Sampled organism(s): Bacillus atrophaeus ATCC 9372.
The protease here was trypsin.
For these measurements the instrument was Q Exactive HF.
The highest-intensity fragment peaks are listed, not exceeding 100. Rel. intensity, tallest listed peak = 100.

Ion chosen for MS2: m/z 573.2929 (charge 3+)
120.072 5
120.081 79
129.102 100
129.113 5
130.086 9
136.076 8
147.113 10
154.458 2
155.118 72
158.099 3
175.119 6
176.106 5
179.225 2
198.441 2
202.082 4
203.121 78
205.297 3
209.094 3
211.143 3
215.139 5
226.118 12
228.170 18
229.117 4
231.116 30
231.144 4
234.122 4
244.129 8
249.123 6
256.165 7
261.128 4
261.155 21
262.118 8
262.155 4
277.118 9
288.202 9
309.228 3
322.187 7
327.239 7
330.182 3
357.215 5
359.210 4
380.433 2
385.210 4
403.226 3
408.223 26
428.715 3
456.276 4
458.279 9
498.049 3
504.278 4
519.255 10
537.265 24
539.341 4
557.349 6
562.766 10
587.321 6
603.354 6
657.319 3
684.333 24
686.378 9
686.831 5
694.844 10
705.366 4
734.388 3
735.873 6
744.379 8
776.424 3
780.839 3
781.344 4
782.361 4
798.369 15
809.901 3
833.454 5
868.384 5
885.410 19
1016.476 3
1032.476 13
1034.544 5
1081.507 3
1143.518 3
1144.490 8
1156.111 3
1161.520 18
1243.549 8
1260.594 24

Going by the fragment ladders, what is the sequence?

Taking the precursor at m/z 573.2929 with its charge of 3+, we get a neutral mass of 1716.857 Da.

y series (read from the C-terminus; start 19.018, water plus a proton):
y1 147.113: +128.095 = K
y2 261.155: +114.042 = N
y3 408.223: +147.068 = F
y4 537.265: +129.042 = E
y5 684.333: +147.068 = F
y6 798.369: +114.036 = N
y7 885.410: +87.041 = S
y8 1032.476: +147.066 = F
y9 1161.520: +129.044 = E
y10 1260.594: +99.074 = V
Last y ion to whole peptide (MH+): 457.27 = an unread stretch

Take a proton (1.007) as the start and read the b series from the N-terminus:
b2 231.116: +230.109 = a gap that could be E + T, or M + V
b3 330.182: +99.066 = V
b4 458.279: +128.097 = K
b5 557.349: +99.070 = V
b7 833.454: +276.105 = a gap that could be E + F

Combined: <gap 230.109>VKVEFSNFEFNK. These steps give only the mass of each gap.

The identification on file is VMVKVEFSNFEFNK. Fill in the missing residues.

VM weighs 230.109, for the gap of 230.109.
Peptide mass: 1716.855 Da (calculated).

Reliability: confident
Peak labels: 120.08 imm F; 129.10 y_1-18; 130.09 y_1-17; 147.11 y_1; 202.08 int. SN; 203.12 a_2; 228.17 int. VK; 229.12 int. VE; 231.12 b_2; 234.12 int. NF-28; 244.13 y_2-17; 249.12 int. EF-28; 261.16 y_2; 262.12 int. NF; 277.12 int. EF; 327.24 int. VKV; 330.18 b_3; 357.22 int. KVE; 359.21 int. MVK; 408.22 y_3; 458.28 b_4; 504.28 int. KVEF; 519.26 y_4-18; 537.27 y_4; 539.34 b_5-18; 557.35 b_5; 684.33 y_5; 694.84 y_11^2; 735.87 y_12-17^2; 744.38 y_12^2; 781.34 y_6-17; 798.37 y_6; 809.90 y_13^2; 833.45 b_7; 868.38 y_7-17; 885.41 y_7; 1032.48 y_8; 1143.52 y_9-18; 1144.49 y_9-17; 1161.52 y_9; 1243.55 y_10-17; 1260.59 y_10